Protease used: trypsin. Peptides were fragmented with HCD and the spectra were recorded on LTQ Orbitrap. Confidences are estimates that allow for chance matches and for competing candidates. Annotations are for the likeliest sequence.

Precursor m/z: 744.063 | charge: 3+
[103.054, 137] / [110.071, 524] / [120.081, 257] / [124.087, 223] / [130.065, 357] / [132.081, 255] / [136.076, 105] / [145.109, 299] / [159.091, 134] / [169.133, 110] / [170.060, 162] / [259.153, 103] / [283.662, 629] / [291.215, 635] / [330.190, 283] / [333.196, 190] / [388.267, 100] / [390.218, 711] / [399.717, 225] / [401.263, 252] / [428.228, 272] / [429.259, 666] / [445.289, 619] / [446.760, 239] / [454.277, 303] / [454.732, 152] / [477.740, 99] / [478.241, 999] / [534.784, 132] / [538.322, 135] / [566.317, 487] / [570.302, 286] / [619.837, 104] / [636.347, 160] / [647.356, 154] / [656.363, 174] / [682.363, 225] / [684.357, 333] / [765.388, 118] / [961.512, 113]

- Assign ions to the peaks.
  110.071  imm. H
120.081  imm. F
136.076  imm. Y
145.109  whole tag
259.153  b1
283.662  b4^2
330.190  b2
333.196  b5^2
390.218  b6^2
401.263  a3
429.259  b3
446.760  b7^2
538.322  a4
566.317  b4
636.347  y5
765.388  y6
961.512  y8

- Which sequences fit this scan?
  [+144.1021]-NAVHVNLFETPVEAQYVR
Est. probability: 0.99

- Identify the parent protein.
  Lactadherin (MFGE8, Q08431), residues 189 to 206.

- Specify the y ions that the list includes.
  y5, y6 and y8.